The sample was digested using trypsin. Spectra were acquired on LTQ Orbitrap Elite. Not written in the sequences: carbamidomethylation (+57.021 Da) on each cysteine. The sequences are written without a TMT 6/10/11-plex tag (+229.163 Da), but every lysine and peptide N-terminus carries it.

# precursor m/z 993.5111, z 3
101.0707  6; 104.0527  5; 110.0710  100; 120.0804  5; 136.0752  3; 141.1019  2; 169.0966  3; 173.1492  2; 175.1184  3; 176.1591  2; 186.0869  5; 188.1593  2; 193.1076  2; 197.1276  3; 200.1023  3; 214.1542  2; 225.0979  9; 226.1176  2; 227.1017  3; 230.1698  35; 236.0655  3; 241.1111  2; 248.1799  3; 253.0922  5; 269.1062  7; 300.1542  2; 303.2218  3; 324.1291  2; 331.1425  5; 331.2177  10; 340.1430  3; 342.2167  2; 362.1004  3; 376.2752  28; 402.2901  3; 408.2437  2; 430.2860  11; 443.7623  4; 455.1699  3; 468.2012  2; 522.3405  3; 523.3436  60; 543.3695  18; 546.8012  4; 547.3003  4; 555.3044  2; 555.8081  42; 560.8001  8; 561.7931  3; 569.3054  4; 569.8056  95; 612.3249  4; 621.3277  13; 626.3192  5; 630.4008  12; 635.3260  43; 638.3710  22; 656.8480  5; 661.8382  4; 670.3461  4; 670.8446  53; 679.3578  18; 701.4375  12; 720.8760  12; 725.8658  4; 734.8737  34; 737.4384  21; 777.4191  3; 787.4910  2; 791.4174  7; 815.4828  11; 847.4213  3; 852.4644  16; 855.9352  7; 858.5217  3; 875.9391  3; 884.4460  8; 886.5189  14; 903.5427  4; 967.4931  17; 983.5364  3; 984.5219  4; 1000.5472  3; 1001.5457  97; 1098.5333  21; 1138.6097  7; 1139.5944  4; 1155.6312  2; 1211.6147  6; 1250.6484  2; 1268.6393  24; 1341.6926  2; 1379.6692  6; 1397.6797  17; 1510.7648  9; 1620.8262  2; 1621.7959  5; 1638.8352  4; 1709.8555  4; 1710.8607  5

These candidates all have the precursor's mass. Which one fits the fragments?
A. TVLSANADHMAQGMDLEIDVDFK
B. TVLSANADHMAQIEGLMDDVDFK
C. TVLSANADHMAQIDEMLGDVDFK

B, sequence TVLSANADHMAQIEGLMDDVDFK. Count of matched b and y ions: 21 for A, 30 for B and 23 for C.

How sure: confident, 99%
Identified fragments: imm(Q) = 101.0707 | imm(M) = 104.0527 | imm(H) = 110.0710 | imm(F) = 120.0804 | internal AN = 186.0869 | internal AQ = 200.1023 | internal DH-CO = 225.0979 | intact tag = 230.1698 | internal HM-CO = 241.1111 | internal DH = 253.0922 | internal HM = 269.1062 | internal IEG = 300.1542 | a1 = 303.2218 | internal ADH = 324.1291 | internal MAQ = 331.1425 | b1 = 331.2177 | internal HMA = 340.1430 | internal MDD = 362.1004 | y1 = 376.2752 | a2 = 402.2901 | b2 = 430.2860 | internal ADHM = 455.1699 | internal HMAQ = 468.2012 | y2 = 523.3436 | b3 = 543.3695 | b9-H2O++ = 560.8001 | b9++ = 569.8056 | b10-H2O++ = 626.3192 | b4 = 630.4008 | b10++ = 635.3260 | y3 = 638.3710 | b11-H2O++ = 661.8382 | b11++ = 670.8446 | b5 = 701.4375 | b12-H2O++ = 725.8658 | b12++ = 734.8737 | y4 = 737.4384 | a6 = 787.4910 | b13++ = 791.4174 | b6 = 815.4828 | b14-NH3++ = 847.4213 | y5 = 852.4644 | b14++ = 855.9352 | a7 = 858.5217 | b15-NH3++ = 875.9391 | b15++ = 884.4460 | b7 = 886.5189 | y6 = 967.4931 | b8-H2O = 983.5364 | b8-NH3 = 984.5219 | b8 = 1001.5457 | y7 = 1098.5333 | b9 = 1138.6097 | y8 = 1211.6147 | y9 = 1268.6393 | y10-H2O = 1379.6692 | y10 = 1397.6797 | y11 = 1510.7648 | y12-H2O = 1620.8262 | y12-NH3 = 1621.7959 | y12 = 1638.8352 | y13 = 1709.8555 | b14 = 1710.8607